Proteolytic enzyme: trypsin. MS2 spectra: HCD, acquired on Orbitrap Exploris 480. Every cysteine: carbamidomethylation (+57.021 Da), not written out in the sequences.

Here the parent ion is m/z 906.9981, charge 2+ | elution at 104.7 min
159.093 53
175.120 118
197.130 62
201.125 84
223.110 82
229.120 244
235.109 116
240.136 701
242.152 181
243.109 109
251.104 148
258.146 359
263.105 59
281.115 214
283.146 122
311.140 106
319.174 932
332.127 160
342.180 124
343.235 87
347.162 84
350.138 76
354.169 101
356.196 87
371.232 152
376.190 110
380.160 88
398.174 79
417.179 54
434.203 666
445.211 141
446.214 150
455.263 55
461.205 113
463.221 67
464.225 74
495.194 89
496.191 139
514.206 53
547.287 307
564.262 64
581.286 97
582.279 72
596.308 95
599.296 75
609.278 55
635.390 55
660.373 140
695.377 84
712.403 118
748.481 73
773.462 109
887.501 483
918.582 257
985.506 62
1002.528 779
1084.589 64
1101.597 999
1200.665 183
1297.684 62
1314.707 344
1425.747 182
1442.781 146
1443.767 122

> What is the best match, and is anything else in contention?
1) GSIIQNVVN[Deamidated]NLIIDGSR (confident)

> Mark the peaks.
y10 1101.597 | y3 319.174 | y9 1002.528 | b3-H2O 240.136 | y4 434.203 | y8 887.501 | b3 258.146 | y12 1314.707 | y5 547.287 | internal ID 229.120 | y11 1200.665 | y13-NH3 1425.747 | internal IQ 242.152 | b4 371.232 | y13 1442.781 | y6 660.373 | internal QNV 342.180 | y1 175.120 | b7 712.403 | y7 773.462 | internal QN 243.109 | b6-NH3 596.308 | a4 343.235 | internal IQN 356.196 | b7-NH3 695.377 | internal SI 201.125 | y9-NH3 985.506 | y12-NH3 1297.684 | internal IQNV 455.263 | y4-NH3 417.179

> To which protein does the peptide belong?
Low molecular mass lipoprotein PBMHPC-21 (P09337), residues 62 to 78.

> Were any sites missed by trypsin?
None were missed.

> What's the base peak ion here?
m/z 1101.597, ion y10, the last 10 residues (VNNLIIDGSR), charge 1+.

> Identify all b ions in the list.
b3, b4 and b7.